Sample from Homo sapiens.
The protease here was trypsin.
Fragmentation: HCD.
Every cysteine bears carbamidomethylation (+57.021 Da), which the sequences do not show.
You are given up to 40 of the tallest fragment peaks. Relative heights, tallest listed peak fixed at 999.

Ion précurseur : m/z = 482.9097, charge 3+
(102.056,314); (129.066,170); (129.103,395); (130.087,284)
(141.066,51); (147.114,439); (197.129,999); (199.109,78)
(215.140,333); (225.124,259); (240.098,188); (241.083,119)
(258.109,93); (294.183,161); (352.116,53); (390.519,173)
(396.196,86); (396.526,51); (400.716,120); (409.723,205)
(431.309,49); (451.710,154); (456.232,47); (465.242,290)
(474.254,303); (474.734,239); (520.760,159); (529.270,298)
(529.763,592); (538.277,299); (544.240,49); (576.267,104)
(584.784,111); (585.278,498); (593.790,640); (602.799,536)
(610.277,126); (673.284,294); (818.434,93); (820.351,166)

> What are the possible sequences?
ELEQEEEERKK (0.99)

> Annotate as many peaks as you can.
102.056 -> a1, 129.103 -> y1-H2O, 130.087 -> y1-NH3, 147.114 -> y1, 215.140 -> a2, 225.124 -> b2-H2O, 240.098 -> internal EQ-H2O, 258.109 -> internal EQ, 400.716 -> y6-H2O(2+), 409.723 -> y6(2+), 431.309 -> y3, 465.242 -> y7-H2O(2+), 529.270 -> y8-H2O(2+), 529.763 -> y8-NH3(2+), 538.277 -> y8(2+), 544.240 -> internal EEER, 593.790 -> y9-H2O(2+), 602.799 -> y9(2+), 818.434 -> y6